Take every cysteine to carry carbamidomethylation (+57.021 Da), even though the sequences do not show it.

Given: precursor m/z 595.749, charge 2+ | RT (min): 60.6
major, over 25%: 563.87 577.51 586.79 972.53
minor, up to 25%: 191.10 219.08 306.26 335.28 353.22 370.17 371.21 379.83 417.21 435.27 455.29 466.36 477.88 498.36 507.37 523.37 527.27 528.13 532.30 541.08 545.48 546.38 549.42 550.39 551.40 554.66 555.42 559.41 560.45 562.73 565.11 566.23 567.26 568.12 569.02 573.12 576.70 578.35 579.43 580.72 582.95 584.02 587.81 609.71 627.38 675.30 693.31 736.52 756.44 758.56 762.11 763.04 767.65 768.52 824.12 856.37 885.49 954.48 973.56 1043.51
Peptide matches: {"M(ox)ASEEEYSTK": "99%"}
Modified residues: oxidation on M1
Chemical formula: C48H75N11O22S
Theoretical neutral mass: 1189.4809 Da
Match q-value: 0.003
Cleavage: one end was not made by the enzyme
What each peak is: 335.28: y3, 498.36: y4, 627.38: y5, 756.44: y6, 885.49: y7, 972.53: y8, 1043.51: y9, 219.08: b2, 435.27: b4, 693.31: b6, 856.37: b7, 954.48: y8-H2O, 417.21: b4-H2O, 675.30: b6-H2O, 191.10: a2, 586.79: prec-H2O^2, 973.56: y8 13C

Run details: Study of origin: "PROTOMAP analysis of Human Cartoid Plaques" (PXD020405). Species of origin: Homo sapiens. Sample details: material: carotid atherosclerotic plaque tissue; clinical group: carotid atherosclerosis; method: SDS-PAGE in-gel tryptic digest, label-free LC-MS/MS; fraction: gel band 14. Cleaved with trypsin. Tandem mass spectra were obtained by CID. MS2 resolution: low (0.5 m/z tolerance).